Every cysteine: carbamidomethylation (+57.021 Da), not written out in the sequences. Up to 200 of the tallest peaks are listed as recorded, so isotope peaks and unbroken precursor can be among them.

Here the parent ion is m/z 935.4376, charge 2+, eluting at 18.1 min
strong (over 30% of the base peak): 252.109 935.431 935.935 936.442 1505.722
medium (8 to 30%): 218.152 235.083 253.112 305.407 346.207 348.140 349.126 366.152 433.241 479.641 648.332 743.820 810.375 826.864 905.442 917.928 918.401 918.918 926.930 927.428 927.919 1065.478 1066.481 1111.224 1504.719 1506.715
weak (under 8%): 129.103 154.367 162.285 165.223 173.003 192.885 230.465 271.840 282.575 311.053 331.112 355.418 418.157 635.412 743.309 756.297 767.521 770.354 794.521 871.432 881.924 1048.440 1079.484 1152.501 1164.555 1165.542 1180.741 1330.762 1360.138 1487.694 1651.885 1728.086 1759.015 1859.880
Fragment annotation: 218.15 = y2; 346.21 = y3; 433.24 = y4; 648.33 = y6; 905.44 = y8; 1065.48 = y9; 1164.56 = y10; 1504.72 = y13; 252.11 = b2; 366.15 = b3; 826.86 = b14^2; 129.10 = y1-18; 1487.69 = y13-17; 235.08 = b2-17; 348.14 = b3-18; 349.13 = b3-17; 926.93 = precursor-17^2; 935.43 = precursor^2; 418.16 = int CWA; 253.11 = b2 iso1; 927.43 = precursor-17^2 iso1; 935.94 = precursor^2 iso1; 936.44 = precursor^2 iso2; 1066.48 = y9 iso1; 1505.72 = y13 iso1; 1506.72 = y13 iso2
First choice: NHNPDKVCWATNSQAK
Certainty: 99%
PTMs: only the fixed ones; Molecular formula: C78H120N26O26S; Intensity explained: 67%; Stretches of unproven order: N1-H2, P4-K6, W9-A10, T11-N12, A15-K16

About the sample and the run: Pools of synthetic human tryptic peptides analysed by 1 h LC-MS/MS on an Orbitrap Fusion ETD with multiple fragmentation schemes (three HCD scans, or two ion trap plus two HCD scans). Ions fragmented via HCD. Material: synthetic peptides.